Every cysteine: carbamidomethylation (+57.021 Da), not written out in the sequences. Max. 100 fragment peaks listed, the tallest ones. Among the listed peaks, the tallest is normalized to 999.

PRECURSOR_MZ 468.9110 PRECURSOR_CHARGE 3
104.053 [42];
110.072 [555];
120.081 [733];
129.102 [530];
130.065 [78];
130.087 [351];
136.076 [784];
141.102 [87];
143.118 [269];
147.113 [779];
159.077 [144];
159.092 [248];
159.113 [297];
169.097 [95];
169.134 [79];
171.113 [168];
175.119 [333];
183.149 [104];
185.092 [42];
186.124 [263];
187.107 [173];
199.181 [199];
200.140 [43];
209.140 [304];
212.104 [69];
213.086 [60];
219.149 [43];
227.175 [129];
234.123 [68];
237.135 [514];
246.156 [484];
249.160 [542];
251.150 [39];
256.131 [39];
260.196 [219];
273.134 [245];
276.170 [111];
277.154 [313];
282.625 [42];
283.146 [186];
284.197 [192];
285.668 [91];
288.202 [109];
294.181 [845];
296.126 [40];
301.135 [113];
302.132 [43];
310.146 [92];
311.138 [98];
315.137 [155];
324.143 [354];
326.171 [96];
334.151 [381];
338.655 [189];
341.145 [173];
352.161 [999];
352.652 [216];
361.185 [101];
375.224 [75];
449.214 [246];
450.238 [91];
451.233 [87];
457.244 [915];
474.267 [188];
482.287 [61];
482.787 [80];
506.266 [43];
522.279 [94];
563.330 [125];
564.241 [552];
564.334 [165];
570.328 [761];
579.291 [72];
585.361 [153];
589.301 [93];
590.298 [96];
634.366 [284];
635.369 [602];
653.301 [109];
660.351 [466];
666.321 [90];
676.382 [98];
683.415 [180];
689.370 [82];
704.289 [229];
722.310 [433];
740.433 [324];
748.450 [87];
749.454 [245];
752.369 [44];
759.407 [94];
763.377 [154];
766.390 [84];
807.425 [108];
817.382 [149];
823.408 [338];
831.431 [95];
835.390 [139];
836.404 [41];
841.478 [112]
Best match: HVDPDTGLIYFK
Reliability: 99%
PTMs: none
Error: +1.9 ppm
Matched intensity: 58%
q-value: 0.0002
Taxon: Psylliodes chrysocephalus
Ion assignments: 110.07 -> immonium H; 120.08 -> immonium F; 129.10 -> y1-18; 130.09 -> y1-17; 136.08 -> immonium Y; 143.12 -> int GL-28; 147.11 -> y1; 159.08 -> int TG; 171.11 -> int GL; 185.09 -> int DP-28; 199.18 -> int LI-28; 209.14 -> a2; 213.09 -> int DP; 227.18 -> int LI; 237.14 -> b2; 276.17 -> y2-18; 277.15 -> y2-17; 282.63 -> b5^2+; 283.15 -> int YF-28; 284.20 -> int GLI; 285.67 -> y4^2+; 294.18 -> y2; 311.14 -> int YF; 324.14 -> b6-18^2+; 334.15 -> b3-18; 352.16 -> b3; 352.65 -> b7-18^2+; 449.21 -> b4; 457.24 -> y3; 564.24 -> b5; 570.33 -> y4; 683.42 -> y5; 722.31 -> b7; 740.43 -> y6; 817.38 -> b8-18; 835.39 -> b8; 841.48 -> y7
Likely co-fragmented peptide: VSPNEIPSAFDAR (3+, m/z 468.24): 175.12 -> y1; 187.11 -> b2; 246.16 -> y2; 361.19 -> y3; 579.29 -> y5; 666.32 -> y6; 763.38 -> y7

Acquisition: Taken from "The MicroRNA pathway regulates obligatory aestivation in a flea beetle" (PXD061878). Source species: Psylliodes chrysocephalus. The sample: material: whole body, adult females (pool of 4). enzyme=trypsin. Precursors were fragmented using HCD; instrument: Q Exactive.